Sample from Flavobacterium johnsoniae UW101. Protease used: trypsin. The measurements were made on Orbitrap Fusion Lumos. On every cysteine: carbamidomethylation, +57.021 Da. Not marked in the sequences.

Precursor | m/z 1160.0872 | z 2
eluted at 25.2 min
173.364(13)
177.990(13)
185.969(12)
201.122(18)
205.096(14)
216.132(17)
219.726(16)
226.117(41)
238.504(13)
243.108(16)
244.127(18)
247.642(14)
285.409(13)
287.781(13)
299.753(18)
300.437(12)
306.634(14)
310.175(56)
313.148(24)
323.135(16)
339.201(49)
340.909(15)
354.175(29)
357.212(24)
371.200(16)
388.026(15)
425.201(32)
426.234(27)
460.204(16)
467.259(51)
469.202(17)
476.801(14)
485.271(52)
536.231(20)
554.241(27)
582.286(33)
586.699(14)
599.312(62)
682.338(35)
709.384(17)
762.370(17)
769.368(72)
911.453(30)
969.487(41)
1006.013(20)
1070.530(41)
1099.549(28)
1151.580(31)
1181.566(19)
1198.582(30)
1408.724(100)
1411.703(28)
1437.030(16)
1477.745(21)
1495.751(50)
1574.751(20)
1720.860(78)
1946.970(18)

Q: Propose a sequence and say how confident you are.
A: IDKQNPQSPIQTSLSKEDYK
Match probability: 0.99

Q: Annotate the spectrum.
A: {"a2": 201.12, "int. SK": 216.13, "int. PQ": 226.12, "int. QN": 243.11, "int. DK": 244.13, "y2": 310.18, "int. PQS": 313.15, "b3-H2O": 339.20, "b3": 357.21, "int. KQN": 371.20, "y3": 425.20, "int. QSPI": 426.23, "int. SKED": 460.20, "b4-H2O": 467.26, "b4": 485.27, "y4-H2O": 536.23, "y4": 554.24, "b5-NH3": 582.29, "b5": 599.31, "y5": 682.34, "y6": 769.37, "b8": 911.45, "y8": 969.49, "y9": 1070.53, "prec-NH3^2": 1151.58, "y10-NH3": 1181.57, "y10": 1198.58, "y12": 1408.72, "y13-H2O": 1477.75, "y13": 1495.75, "y15": 1720.86}

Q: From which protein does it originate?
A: Phosphoribosyltransferase (Fjoh_0052, A5FNY1), residues 68 to 87.

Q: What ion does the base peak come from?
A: What appears at m/z 1408.724 is y12, namely the last 12 residues (PIQTSLSKEDYK), charge 1+.